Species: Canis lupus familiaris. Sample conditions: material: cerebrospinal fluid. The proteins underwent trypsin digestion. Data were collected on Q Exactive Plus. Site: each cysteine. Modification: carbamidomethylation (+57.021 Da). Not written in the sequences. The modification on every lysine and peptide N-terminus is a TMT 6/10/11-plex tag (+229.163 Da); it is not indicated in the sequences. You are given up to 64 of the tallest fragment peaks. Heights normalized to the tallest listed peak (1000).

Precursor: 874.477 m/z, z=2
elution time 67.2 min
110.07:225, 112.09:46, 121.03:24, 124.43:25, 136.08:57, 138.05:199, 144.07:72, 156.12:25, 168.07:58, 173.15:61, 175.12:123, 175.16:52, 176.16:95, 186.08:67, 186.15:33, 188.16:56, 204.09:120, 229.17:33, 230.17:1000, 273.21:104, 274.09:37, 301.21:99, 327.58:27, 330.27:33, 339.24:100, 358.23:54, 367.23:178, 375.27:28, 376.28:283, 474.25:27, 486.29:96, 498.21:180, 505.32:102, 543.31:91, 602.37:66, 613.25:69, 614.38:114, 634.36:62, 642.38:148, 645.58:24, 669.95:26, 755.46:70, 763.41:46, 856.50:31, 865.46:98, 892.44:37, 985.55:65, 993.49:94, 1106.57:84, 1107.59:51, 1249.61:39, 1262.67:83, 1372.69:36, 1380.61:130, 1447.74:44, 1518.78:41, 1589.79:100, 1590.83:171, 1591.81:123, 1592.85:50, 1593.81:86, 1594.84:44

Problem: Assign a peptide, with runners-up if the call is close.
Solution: AGQGVLTEEEEK (99%)

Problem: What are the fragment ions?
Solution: 230.17 = whole tag, 273.21 = a1, 301.21 = b1, 358.23 = b2, 376.28 = y1, 486.29 = b3, 505.32 = y2, 543.31 = b4, 614.38 = a5, 634.36 = y3, 642.38 = b5, 755.46 = b6, 763.41 = y4, 856.50 = b7, 865.46 = precursor-H2O 2+, 892.44 = y5, 985.55 = b8, 993.49 = y6, 1106.57 = y7, 1262.67 = y9, 1372.69 = b11, 1447.74 = y11

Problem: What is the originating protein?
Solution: Secretogranin-1 (SHLD1, A0A8C0QEE4), residues 760 to 771; number of other genes with the same peptide: 1.